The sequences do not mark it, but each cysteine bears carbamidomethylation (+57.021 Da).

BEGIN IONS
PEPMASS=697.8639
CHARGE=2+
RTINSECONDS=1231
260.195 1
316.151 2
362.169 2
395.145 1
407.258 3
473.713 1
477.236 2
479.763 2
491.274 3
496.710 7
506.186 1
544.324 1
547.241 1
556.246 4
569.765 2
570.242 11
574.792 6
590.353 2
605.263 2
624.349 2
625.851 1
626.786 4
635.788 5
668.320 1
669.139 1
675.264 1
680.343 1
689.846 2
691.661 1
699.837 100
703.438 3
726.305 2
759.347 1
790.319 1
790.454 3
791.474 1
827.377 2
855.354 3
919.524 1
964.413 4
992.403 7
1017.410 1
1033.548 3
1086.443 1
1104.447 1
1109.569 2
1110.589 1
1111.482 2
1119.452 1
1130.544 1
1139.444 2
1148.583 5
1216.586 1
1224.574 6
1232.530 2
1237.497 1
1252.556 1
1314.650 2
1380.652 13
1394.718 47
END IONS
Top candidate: FVDNESIVTDKK
Match confidence: good, 90%
Modified residues: none
Elemental formula: C61H99N15O22
Mass error: +3.1 ppm
Explained intensity: 26%
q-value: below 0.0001
Source protein: Carbamoyl-phosphate synthase large subunit (SAMN05444388_10380, A0A1M7DXS4)
Location: 558-569
Organism: Flavobacterium johnsoniae
Precursor neutral mass: 1393.713 Da
Matched peaks:
b3 362.169
y4 491.274
y10(2+) 574.792
y5 590.353
b5 605.263
b6-NH3 675.264
y6 703.438
y7 790.454
y8 919.524
y9 1033.548
y10 1148.583
precursor 1394.718

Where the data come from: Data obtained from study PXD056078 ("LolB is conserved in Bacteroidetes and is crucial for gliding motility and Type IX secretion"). Species of origin: Flavobacterium johnsoniae. enzyme=trypsin. Run on timsTOF Pro.